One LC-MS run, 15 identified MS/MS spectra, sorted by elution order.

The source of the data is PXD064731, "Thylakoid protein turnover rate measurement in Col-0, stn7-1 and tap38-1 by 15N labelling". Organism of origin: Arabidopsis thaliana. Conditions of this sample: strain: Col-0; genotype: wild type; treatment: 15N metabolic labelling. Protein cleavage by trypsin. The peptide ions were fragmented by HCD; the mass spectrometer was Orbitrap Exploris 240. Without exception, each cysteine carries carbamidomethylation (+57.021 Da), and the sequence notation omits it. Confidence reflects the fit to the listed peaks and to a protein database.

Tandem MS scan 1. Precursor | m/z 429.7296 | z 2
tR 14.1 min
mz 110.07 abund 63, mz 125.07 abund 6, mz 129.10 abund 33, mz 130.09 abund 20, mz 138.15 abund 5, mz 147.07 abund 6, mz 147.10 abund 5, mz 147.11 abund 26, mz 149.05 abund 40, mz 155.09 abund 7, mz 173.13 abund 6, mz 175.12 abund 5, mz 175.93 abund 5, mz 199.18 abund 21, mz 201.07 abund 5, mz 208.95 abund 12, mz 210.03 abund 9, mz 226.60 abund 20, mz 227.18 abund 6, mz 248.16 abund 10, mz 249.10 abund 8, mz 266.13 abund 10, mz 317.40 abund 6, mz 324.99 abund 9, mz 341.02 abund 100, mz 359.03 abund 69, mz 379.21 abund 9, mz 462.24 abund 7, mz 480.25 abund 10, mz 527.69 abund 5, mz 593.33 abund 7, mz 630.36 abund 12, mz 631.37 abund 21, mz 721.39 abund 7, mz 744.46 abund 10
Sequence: HQLTMTK, 0.99
Mods: none; Molecular formula: C36H63N11O11S; Matched intensity: 35%; Cleavages seen: 6 of 6
Annotation:
110.07  H immonium
129.10  y1-H2O
147.11  y1
130.09  y1-NH3
480.25  b4
266.13  b2
248.16  y2
379.21  b3
249.10  b2-NH3
593.33  y5
721.39  y6
462.24  b4-H2O

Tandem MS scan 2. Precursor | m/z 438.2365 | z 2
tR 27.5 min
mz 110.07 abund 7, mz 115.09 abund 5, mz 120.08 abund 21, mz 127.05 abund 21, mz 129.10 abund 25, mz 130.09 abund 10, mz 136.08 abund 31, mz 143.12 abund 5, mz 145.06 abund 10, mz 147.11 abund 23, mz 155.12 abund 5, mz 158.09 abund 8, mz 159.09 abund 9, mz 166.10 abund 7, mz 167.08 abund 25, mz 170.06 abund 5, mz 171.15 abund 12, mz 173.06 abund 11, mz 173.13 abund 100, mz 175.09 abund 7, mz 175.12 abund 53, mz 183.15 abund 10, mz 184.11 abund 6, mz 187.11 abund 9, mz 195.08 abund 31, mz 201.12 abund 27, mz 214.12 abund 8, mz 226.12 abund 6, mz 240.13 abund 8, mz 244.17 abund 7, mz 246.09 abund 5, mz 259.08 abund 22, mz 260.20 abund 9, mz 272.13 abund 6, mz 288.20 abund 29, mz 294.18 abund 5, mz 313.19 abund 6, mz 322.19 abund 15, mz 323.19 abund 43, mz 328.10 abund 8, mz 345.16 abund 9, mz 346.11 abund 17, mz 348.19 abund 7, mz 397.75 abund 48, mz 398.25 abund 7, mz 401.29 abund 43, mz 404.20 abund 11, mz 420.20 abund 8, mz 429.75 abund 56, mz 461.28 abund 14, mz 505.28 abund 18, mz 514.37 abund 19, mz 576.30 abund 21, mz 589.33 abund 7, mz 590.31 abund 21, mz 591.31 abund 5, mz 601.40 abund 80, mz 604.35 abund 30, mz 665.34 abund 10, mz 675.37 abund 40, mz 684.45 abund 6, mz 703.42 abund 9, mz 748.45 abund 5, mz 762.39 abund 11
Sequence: GDVVNMIK, 0.90
Mods: none; Molecular formula: C37H66N10O12S; Matched intensity: 13%; Cleavages seen: 5 of 7
Annotation:
604.35  y5
129.10  y1-H2O
147.11  y1
505.28  y4
173.06  b2
130.09  y1-NH3
145.06  a2
703.42  y6
260.20  y2
272.13  b3

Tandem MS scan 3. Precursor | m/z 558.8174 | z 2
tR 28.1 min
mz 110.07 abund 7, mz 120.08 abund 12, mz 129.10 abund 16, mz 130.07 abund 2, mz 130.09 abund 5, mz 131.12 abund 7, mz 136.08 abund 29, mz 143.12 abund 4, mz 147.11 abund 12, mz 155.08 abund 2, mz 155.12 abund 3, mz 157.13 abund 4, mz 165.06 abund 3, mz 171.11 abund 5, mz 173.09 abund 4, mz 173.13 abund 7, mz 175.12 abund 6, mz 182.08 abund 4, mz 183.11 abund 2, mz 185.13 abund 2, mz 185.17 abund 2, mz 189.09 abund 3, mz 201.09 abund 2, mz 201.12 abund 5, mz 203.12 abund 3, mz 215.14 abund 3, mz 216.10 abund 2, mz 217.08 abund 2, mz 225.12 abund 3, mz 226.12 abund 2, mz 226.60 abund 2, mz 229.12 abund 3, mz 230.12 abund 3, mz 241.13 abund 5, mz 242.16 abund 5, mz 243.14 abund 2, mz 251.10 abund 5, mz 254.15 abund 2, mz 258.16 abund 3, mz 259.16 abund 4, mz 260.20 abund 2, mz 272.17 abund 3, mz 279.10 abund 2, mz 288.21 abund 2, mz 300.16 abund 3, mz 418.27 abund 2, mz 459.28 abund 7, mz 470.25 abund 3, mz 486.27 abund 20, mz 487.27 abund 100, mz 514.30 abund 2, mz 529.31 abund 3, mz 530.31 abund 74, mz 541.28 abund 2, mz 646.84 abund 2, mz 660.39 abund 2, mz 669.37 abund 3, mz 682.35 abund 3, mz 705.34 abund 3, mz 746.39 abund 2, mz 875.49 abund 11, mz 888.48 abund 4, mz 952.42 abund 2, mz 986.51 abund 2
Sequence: LQSQLESALK, 0.90
Mods: none; Molecular formula: C48H85N13O17; Matched intensity: 13%; Cleavages seen: 5 of 9
Annotation:
129.10  y1-H2O
147.11  y1
875.49  y8
130.09  y1-NH3
225.12  b2-NH3
682.35  b6-NH3
986.51  y9-NH3
418.27  y4
260.20  y2
660.39  y6

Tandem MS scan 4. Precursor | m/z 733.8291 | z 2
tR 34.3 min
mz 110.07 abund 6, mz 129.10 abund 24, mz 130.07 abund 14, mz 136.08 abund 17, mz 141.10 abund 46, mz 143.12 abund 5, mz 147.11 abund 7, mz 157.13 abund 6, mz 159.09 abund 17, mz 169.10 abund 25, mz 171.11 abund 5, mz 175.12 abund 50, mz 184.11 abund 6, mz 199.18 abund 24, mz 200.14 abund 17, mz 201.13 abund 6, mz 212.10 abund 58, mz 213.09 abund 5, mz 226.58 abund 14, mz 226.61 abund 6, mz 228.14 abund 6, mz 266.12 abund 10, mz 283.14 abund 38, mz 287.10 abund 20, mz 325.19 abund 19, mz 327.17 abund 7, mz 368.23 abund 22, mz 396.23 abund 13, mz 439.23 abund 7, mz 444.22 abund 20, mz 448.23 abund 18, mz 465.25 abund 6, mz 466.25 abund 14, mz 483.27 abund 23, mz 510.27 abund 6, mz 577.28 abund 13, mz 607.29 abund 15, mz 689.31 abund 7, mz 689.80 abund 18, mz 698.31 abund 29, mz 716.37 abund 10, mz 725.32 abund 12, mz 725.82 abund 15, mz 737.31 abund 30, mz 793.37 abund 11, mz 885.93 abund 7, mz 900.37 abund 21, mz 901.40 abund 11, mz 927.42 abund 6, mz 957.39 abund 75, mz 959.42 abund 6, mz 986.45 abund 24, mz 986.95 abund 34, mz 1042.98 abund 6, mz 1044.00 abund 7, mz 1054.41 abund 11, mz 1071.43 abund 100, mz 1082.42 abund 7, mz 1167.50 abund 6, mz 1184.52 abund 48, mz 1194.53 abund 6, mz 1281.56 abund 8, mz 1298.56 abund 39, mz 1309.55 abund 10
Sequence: APNLNGYCESWR, 0.99
Mods: only the fixed ones; Molecular formula: C63H91N19O20S; Matched intensity: 67%; Cleavages seen: 10 of 11
Annotation:
1071.43  y8
957.39  y7
212.10  PN internal
175.12  y1
1184.52  y9
141.10  a2
1298.56  y10
283.14  b3
737.31  y5
698.31  y11++
169.10  b2
368.23  a4
900.37  y6
325.19  PNL internal
689.80  y11-NH3++
448.23  y3
136.08  Y immonium
159.09  W immonium
200.14  NL-CO internal
725.82  precursor-NH3++ M+1
577.28  y4
396.23  b4
725.32  precursor-NH3++
1054.41  y8-NH3
266.12  b3-NH3
439.23  PNLN internal
1167.50  y9-NH3
184.11  PN-CO internal
228.14  NL internal
510.27  b5

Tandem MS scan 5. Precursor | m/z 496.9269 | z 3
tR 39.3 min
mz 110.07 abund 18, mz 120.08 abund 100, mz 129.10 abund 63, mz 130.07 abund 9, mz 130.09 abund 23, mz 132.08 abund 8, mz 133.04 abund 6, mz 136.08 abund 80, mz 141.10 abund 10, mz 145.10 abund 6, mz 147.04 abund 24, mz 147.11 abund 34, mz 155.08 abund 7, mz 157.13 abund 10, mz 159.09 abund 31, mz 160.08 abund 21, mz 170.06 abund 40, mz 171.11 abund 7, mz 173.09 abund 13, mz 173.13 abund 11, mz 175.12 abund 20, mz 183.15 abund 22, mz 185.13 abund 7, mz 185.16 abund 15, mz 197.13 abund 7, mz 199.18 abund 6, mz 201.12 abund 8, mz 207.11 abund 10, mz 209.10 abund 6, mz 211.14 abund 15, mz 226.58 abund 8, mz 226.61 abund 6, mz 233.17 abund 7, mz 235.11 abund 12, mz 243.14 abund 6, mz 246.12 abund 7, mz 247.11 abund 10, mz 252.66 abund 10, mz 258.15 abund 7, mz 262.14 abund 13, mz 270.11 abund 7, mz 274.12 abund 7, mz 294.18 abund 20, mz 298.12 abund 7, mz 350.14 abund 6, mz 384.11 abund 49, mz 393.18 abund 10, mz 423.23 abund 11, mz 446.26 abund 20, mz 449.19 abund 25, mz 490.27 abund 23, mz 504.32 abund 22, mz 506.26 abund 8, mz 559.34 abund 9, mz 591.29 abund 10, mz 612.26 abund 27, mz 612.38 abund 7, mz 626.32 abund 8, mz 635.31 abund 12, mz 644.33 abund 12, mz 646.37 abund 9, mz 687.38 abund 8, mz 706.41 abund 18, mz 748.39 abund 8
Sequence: KLEDASPLEIMDK, 0.90
Mods: none; Molecular formula: C64H109N15O23S; Matched intensity: 19%; Cleavages seen: 7 of 12
Annotation:
129.10  y1-H2O
147.11  y1
130.09  y1-NH3
262.14  y2
635.31  y5
644.33  b6
423.23  y7++
393.18  y3
506.26  y4
748.39  y6
626.32  b6-H2O

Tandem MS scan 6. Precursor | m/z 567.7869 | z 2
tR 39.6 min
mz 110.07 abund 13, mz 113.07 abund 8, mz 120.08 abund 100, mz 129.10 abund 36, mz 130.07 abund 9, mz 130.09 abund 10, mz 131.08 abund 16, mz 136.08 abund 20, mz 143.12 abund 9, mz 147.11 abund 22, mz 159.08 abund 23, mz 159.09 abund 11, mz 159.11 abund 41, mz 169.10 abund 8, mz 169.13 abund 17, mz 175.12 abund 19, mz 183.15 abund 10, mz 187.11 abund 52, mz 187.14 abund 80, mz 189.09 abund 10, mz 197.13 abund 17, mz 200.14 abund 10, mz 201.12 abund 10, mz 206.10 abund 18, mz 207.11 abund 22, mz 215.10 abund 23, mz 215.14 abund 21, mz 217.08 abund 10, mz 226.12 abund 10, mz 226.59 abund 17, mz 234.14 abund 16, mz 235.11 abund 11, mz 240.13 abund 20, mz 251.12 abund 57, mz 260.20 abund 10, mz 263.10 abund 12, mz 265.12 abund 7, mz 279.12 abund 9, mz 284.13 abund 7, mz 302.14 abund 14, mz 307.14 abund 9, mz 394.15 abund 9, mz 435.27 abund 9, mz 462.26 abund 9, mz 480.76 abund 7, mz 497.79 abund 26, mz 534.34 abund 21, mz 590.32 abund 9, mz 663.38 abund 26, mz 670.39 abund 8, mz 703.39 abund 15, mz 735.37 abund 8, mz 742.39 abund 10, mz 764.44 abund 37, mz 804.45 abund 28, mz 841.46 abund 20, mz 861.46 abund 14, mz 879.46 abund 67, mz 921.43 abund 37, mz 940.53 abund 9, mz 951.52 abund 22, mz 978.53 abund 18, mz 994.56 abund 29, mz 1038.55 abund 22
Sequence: TLGEWAGLCK, 0.90
Mods: only the fixed ones; Molecular formula: C50H79N13O15S; Matched intensity: 16%; Cleavages seen: 3 of 9
Annotation:
187.14  a2
129.10  y1-H2O
147.11  y1
215.14  b2
197.13  b2-H2O
159.09  W immonium
130.09  y1-NH3
307.14  y2

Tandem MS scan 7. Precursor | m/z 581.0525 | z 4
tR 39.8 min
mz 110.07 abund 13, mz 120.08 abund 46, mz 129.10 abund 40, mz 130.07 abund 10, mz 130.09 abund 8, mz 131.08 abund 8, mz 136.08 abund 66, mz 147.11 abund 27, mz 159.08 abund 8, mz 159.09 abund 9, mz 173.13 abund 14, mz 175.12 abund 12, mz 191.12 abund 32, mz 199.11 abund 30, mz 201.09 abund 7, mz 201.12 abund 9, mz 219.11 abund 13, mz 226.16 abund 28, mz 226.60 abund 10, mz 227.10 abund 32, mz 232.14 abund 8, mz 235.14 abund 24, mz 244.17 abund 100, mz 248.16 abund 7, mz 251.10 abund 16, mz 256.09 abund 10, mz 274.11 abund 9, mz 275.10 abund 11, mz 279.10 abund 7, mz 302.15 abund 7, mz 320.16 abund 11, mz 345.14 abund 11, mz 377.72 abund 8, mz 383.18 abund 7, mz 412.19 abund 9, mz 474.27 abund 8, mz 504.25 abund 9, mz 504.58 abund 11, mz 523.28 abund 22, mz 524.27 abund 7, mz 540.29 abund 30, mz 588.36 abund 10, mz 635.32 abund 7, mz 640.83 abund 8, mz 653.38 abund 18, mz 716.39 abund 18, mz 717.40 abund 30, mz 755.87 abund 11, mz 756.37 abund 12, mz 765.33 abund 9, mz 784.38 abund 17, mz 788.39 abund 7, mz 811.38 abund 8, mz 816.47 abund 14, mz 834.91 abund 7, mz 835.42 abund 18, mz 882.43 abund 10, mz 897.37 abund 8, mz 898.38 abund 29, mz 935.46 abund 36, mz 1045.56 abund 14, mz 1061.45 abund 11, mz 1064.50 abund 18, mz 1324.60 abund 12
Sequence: KPWQITGPCAHPEYLEAVPK, 0.90
Mods: only the fixed ones; Molecular formula: C107H161N27O29S; Matched intensity: 41%; Cleavages seen: 8 of 19
Annotation:
244.17  y2
136.08  Y immonium
129.10  y1-H2O
540.29  b4
226.16  b2
147.11  y1
523.28  y9++
653.38  b5
784.38  y14++
1045.56  y9
110.07  H immonium
756.37  y13++ M+1
504.58  y13+++ M+1
755.87  y13++
504.25  y13+++
159.09  W immonium
130.09  y1-NH3
377.72  b6++
834.91  y15++

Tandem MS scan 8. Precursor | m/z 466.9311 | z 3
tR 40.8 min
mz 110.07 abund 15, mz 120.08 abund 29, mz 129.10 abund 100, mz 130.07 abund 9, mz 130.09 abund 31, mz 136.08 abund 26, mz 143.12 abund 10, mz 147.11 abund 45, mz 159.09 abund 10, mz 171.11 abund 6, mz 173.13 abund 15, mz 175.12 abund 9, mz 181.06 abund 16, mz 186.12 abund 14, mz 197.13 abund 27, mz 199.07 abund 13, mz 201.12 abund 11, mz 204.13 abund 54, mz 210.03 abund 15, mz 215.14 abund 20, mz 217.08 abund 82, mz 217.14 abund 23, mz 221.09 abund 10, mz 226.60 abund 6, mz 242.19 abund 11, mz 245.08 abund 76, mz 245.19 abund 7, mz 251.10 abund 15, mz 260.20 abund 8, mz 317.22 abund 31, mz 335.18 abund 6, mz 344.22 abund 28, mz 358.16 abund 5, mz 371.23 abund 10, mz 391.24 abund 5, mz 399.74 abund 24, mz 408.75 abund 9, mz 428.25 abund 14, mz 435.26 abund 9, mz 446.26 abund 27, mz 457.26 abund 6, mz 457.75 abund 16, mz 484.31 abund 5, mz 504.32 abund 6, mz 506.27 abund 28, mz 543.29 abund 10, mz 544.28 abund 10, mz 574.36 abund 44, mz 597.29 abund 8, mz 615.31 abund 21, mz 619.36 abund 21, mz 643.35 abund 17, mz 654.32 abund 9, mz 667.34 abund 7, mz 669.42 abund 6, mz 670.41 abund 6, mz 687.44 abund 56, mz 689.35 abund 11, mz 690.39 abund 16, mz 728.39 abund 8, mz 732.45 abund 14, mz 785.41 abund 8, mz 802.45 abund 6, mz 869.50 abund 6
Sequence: ISLSEHLIPAYR, 0.90
Mods: none; Molecular formula: C64H103N17O18; Matched intensity: 15%; Cleavages seen: 8 of 11
Annotation:
506.27  y4
136.08  Y immonium
619.36  y5
643.35  y11++
173.13  a2
110.07  H immonium
732.45  y6
201.12  b2
543.29  y9++
175.12  y1
667.34  b6
869.50  y7

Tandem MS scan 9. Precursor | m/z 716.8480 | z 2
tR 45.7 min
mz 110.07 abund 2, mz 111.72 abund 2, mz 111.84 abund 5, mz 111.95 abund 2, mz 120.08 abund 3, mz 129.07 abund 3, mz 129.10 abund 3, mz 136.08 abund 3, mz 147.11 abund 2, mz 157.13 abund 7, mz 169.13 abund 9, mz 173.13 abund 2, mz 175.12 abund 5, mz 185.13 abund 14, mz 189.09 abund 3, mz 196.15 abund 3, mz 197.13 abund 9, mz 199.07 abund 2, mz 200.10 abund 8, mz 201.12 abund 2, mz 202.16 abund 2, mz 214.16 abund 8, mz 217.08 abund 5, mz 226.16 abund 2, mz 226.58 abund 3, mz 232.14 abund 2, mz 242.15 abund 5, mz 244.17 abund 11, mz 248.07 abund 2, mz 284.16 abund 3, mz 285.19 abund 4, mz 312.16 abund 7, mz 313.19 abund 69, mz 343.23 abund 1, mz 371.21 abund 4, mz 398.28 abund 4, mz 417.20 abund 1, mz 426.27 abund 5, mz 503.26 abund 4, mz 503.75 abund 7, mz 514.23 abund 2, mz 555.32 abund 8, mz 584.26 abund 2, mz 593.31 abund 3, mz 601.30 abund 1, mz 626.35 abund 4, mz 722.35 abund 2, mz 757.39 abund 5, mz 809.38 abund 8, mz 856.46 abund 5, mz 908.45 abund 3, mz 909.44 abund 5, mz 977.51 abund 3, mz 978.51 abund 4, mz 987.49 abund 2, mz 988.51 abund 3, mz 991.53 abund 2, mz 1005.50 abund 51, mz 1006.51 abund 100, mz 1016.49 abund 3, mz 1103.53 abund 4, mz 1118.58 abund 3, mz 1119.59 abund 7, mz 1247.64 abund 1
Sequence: DTLSCVMAPDVPK, 0.90
Mods: only the fixed ones; Molecular formula: C60H101N15O21S2; Matched intensity: 14%; Cleavages seen: 10 of 12
Annotation:
244.17  y2
555.32  y5
312.16  b3-H2O
757.39  y7
856.46  y8
217.08  b2
1103.53  y10
626.35  y6
129.10  y1-H2O
1016.49  y9
189.09  a2
147.11  y1
199.07  b2-H2O
226.16  y2-H2O
343.23  y3
417.20  b4

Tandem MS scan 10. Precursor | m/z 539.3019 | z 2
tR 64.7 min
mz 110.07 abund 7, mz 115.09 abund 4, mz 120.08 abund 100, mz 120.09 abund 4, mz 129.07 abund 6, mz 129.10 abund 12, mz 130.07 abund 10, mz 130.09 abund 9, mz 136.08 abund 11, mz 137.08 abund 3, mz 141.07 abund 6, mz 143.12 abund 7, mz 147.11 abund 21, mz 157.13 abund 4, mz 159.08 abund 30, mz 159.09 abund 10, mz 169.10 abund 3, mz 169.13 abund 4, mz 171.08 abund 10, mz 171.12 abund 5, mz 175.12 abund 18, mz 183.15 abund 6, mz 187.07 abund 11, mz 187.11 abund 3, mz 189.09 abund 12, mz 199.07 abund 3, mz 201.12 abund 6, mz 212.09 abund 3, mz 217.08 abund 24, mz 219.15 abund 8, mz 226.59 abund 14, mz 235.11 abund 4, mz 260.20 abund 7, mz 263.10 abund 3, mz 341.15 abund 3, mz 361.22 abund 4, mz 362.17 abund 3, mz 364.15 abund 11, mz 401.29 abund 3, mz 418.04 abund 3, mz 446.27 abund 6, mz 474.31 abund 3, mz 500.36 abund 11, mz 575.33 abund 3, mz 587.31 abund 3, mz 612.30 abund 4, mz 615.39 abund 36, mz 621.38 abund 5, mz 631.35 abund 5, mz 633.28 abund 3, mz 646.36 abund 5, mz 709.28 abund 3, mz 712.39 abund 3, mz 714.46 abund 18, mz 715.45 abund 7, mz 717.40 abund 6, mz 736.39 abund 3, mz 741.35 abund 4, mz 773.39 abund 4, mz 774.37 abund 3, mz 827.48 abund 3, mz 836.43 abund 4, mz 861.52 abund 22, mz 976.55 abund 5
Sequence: TDFVDVLLR, 0.99
Mods: none; Molecular formula: C49H80N12O15; Matched intensity: 47%; Cleavages seen: 7 of 8
Annotation:
120.08  F immonium
615.39  y5
217.08  b2
861.52  y7
175.12  y1
714.46  y6
189.09  a2
500.36  y4
364.15  b3
976.55  y8
235.11  DF-CO internal
401.29  y3
263.10  DF internal
362.17  DFV internal
199.07  b2-H2O

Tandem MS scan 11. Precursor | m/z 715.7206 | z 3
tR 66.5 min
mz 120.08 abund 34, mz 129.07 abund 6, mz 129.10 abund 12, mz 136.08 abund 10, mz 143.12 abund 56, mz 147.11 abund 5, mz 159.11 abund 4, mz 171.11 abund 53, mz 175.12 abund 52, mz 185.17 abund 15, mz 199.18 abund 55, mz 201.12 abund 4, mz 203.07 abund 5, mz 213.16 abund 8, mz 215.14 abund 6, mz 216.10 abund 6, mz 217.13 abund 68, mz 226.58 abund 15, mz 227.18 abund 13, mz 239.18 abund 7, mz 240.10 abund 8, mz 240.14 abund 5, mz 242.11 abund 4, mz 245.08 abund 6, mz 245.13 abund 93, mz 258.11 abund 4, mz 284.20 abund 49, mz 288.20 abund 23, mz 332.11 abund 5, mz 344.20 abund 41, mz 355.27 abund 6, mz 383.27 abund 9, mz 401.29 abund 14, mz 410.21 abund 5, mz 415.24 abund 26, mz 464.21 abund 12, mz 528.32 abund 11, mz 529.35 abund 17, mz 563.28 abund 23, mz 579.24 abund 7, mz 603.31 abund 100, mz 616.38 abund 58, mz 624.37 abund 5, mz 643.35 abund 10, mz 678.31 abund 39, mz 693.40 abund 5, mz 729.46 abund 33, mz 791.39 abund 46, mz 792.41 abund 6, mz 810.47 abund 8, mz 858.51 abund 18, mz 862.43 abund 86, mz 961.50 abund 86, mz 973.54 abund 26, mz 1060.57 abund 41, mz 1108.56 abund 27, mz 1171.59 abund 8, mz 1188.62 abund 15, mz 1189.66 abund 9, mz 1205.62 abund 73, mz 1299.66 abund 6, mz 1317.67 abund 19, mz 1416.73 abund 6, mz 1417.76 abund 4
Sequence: AVLVGTTSVEQSDELSQLLR, 0.99
Mods: none; Molecular formula: C91H157N25O34; Matched intensity: 34%; Cleavages seen: 15 of 19
Annotation:
616.38  y5
143.12  a2
171.11  b2
175.12  y1
284.20  b3
1060.57  y9
729.46  y6
973.54  y8
288.20  y2
1317.67  y11
858.51  y7
529.35  y4
1188.62  y10
401.29  y3
383.27  b4
1171.59  y10-NH3
810.47  b9-H2O
1416.73  y12
1299.66  y11-H2O
355.27  a4
332.11  SDE internal
624.37  b7-H2O

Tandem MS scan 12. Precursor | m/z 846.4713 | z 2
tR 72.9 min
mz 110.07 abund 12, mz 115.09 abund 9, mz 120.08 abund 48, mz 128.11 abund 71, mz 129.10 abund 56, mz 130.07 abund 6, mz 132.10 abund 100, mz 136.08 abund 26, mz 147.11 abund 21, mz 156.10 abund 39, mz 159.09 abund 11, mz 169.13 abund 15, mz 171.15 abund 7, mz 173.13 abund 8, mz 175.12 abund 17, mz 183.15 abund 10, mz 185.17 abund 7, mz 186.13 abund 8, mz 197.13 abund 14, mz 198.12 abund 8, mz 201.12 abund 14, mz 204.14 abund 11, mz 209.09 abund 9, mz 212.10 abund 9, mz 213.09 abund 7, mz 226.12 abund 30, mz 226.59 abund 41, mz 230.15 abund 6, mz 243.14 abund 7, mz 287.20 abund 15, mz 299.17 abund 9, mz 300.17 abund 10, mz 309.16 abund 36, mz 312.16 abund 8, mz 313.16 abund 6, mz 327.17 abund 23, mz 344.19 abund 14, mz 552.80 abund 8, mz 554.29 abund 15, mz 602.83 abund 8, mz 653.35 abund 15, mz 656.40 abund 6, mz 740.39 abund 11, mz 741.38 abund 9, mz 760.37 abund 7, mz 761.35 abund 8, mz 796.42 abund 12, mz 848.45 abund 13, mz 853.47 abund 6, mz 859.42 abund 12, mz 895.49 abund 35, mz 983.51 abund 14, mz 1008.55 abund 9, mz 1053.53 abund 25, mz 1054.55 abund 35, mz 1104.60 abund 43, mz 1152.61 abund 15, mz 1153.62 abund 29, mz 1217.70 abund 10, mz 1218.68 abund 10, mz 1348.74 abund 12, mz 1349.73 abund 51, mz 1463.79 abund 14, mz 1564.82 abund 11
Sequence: KTNPVVAEIFSLMSR, 0.90
Mods: none; Molecular formula: C75H126N20O22S; Matched intensity: 15%; Cleavages seen: 7 of 14
Annotation:
120.08  F immonium
1053.53  y9
327.17  b3-NH3
175.12  y1
1152.61  y10
344.19  b3
1348.74  y12
740.39  y6
853.47  y7
230.15  b2

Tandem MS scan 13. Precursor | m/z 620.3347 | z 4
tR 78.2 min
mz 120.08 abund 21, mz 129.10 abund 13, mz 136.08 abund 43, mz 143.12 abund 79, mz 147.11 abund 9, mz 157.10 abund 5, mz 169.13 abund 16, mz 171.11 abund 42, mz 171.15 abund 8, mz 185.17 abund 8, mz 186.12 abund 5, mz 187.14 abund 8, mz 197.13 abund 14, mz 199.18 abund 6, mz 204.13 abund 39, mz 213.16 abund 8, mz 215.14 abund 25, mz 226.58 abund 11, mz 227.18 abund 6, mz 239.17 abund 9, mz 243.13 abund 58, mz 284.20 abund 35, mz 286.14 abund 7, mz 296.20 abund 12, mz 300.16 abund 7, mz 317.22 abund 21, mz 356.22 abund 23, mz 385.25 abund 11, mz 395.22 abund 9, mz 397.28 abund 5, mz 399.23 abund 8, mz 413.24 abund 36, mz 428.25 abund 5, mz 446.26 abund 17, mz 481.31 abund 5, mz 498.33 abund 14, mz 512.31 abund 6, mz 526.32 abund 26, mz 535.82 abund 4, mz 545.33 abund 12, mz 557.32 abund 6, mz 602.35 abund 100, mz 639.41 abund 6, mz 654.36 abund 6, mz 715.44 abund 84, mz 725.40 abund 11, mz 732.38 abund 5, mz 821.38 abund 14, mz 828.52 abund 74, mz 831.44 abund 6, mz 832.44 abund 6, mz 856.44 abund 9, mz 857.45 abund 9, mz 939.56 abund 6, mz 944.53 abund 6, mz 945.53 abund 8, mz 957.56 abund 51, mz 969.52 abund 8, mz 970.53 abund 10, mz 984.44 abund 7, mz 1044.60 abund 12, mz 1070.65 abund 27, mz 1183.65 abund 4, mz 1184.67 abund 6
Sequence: KASGFSNEYIVVTILMAAEGIHK, 0.90
Mods: none; Molecular formula: C112H180N28O33S; Matched intensity: 14%; Cleavages seen: 9 of 22
Annotation:
136.08  Y immonium
120.08  F immonium
821.38  b8
129.10  y1-H2O
725.40  y7
857.45  y8 M+1
856.44  y8
147.11  y1
395.22  y11+++
969.52  y9
984.44  b9
654.36  y6
428.25  y12+++
1183.65  y11
Further peaks fit a co-eluting peptide: GILELIGVEIGK, charge 2, m/z 620.88; its peaks: b2 171.11, y2 204.13, b3 284.20, y3 317.22, b4 413.24, y4 446.26, b5 526.32, y5 545.33, y6 602.35, b6 639.41, y7 715.44, y8 828.52, y9 957.56, y10 1070.65

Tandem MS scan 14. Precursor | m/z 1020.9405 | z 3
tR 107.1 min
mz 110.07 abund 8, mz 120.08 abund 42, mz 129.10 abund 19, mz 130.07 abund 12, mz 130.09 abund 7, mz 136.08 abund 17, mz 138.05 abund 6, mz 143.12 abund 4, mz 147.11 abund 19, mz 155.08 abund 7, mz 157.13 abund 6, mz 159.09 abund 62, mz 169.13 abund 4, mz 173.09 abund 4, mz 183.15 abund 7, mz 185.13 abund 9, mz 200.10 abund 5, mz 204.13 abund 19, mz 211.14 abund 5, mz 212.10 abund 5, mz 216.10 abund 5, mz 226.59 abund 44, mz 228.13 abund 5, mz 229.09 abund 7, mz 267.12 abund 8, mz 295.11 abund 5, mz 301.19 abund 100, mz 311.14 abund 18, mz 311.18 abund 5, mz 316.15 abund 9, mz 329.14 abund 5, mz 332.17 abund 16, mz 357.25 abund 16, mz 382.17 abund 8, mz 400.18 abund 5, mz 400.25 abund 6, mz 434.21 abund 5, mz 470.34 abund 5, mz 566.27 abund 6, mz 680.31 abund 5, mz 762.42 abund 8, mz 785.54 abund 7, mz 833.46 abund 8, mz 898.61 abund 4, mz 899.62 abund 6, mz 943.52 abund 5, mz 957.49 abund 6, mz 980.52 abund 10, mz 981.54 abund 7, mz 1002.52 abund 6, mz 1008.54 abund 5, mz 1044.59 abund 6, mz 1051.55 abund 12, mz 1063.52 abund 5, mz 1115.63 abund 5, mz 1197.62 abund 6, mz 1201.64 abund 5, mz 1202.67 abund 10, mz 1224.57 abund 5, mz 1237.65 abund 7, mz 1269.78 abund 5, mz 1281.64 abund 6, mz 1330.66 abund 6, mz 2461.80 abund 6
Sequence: GLLLKFLILGGGSLLTYVSATSTGEVLPIK, 0.90
Mods: none; Molecular formula: C144H242N32O40; Matched intensity: 24%; Cleavages seen: 9 of 29
Annotation:
120.08  F immonium
147.11  y1
129.10  y1-H2O
136.08  Y immonium
357.25  y3
1202.67  y12
785.54  b7
130.09  y1-NH3
1044.59  y10
228.13  LGG internal
1269.78  b13
470.34  y4
1115.63  y11
898.61  b8
143.12  a2

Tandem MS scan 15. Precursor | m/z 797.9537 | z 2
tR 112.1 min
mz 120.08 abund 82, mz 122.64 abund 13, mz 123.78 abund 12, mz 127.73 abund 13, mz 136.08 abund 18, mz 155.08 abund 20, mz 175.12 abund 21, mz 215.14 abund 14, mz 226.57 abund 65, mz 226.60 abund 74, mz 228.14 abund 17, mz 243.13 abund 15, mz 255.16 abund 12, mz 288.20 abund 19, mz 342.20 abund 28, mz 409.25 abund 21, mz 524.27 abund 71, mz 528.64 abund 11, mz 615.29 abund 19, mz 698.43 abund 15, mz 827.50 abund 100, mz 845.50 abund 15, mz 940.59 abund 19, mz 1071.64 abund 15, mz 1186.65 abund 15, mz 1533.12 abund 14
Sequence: (-17.03)-QALLDMLPILTDLR, 0.90
Mods: cyclisation to pyroglutamate on the N-terminus; Molecular formula: C72H123N17O21S; Matched intensity: 46%; Cleavages seen: 6 of 13
Annotation:
827.50  y7
524.27  b5
342.20  LLD internal
175.12  y1
409.25  b4
155.08  a2
940.59  y8
288.20  y2
1071.64  y9
1186.65  y10
215.14  LT internal